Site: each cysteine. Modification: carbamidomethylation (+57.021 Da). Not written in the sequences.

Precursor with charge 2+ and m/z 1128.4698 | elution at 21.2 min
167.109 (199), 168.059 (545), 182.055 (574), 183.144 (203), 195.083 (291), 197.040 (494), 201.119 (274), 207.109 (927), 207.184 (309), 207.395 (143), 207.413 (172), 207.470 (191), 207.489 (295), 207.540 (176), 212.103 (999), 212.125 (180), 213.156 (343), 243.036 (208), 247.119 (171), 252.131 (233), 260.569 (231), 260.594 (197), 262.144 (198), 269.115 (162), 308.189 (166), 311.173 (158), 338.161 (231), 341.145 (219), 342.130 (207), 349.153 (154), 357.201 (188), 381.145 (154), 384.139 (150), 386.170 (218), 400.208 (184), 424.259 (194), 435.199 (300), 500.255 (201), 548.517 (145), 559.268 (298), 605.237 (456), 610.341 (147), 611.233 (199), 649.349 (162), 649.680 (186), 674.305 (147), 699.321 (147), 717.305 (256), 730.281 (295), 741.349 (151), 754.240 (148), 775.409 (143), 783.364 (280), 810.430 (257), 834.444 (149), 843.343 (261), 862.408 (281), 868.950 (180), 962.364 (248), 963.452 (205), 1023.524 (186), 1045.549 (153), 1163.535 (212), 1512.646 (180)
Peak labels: y2 = 262.14 | y5 = 717.31 | y7 = 963.45 | y9 = 1163.54 | y12 = 1512.65 | b4 = 435.20 | b9 = 962.36 | y5-H2O = 699.32 | b6-H2O = 611.23 | a2 = 207.11
Shortlist:
- SFEAGHDAFMAEFVYEYSR (prob. 0.90)
PTMs: none; Calculated mass: 2254.9630 Da; Error: -16.8 ppm; Explained intensity: 18%; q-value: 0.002; Protein match: Albumin (ALB, P19121); Protein positions: 346-364; Residues the ladder does not order: S1-A4, G5-D7, A8-F9, A11-E12, F13-V14, Y15-Y17, S18-R19

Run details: Taxonomy: Gallus gallus. Recorded for this sample: strain: Hy-line Brown; material: serum; heat stress: chronic cyclic 27-35 °C; method: nanoLC-MS/MS Q-TOF positive mode. The digest was prepared with trypsin.